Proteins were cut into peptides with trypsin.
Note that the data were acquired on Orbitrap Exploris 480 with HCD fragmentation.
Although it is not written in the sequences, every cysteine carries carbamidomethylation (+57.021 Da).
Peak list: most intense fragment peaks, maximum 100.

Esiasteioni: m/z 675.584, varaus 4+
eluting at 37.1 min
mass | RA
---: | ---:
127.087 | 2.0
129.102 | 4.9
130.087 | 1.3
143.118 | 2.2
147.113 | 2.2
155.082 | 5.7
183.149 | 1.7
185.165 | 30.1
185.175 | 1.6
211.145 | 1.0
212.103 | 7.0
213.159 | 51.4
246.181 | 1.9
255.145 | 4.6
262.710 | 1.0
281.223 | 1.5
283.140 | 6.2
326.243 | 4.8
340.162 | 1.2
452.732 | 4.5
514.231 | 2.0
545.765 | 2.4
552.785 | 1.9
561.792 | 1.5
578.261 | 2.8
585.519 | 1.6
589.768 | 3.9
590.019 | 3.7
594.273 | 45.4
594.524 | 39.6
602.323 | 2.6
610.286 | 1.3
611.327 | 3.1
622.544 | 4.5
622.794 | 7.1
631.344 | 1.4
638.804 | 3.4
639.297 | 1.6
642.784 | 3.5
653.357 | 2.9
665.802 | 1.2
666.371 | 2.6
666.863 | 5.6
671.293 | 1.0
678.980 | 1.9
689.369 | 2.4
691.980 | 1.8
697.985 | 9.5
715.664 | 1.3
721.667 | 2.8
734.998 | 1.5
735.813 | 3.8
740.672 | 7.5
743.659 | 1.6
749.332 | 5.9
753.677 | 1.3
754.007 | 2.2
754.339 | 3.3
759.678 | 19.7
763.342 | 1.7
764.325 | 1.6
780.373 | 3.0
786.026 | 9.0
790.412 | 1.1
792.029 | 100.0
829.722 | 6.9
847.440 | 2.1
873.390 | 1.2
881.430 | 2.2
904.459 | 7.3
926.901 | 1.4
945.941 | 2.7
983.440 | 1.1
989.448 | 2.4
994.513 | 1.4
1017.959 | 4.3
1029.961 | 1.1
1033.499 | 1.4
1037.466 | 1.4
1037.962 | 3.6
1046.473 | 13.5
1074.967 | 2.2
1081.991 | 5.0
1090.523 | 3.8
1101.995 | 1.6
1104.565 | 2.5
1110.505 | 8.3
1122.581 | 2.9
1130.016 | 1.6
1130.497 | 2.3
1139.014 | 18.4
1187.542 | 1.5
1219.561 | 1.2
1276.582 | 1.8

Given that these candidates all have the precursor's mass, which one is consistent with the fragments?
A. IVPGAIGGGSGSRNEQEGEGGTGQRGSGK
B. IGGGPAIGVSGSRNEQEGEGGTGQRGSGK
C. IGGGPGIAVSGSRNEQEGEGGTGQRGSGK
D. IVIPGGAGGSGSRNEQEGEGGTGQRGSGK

D
b and y ions that find a matching peak: 20 for A, 13 for B, 13 for C and 28 for D.

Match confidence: confident, 99%
Marked peaks: {"y26^3": 792.029, "b2": 213.159, "y26^4": 594.273, "y26^4 isotope": 594.524, "a2": 185.165, "y25^3": 759.678, "y25^2": 1139.014, "y22^2": 1046.473, "y22^3": 697.985, "y24^2": 1110.505, "y24^3": 740.672, "y10": 904.459, "y27^4 isotope": 622.794, "internal PGG": 212.103, "y27^3": 829.722, "internal PGGA": 283.140, "internal PG": 155.082, "y23^2": 1081.991, "y1-H2O": 129.102, "b3": 326.243, "y10^2": 452.732, "y27^4": 622.544, "y21^2": 1017.959, "y12": 1090.523, "y22-NH3^2": 1037.962, "y23^3": 721.667, "y19^2": 945.941, "y20^2": 989.448, "y12^2": 545.765, "y7": 689.369, "y25-NH3^2": 1130.497, "y1": 147.113, "y9": 847.440, "internal PG-CO": 127.087, "y21^3": 678.980, "internal IP-CO": 183.149, "y24-NH3^2": 1101.995, "y25-H2O^2": 1130.016, "y26^2": 1187.542, "y11": 1033.499, "y22-H2O^2": 1037.466, "y1-NH3": 130.087, "y13^2": 610.286, "y13": 1219.561, "y14-NH3^2": 665.802, "internal PGGAG": 340.162, "y8": 790.412, "internal IP": 211.145}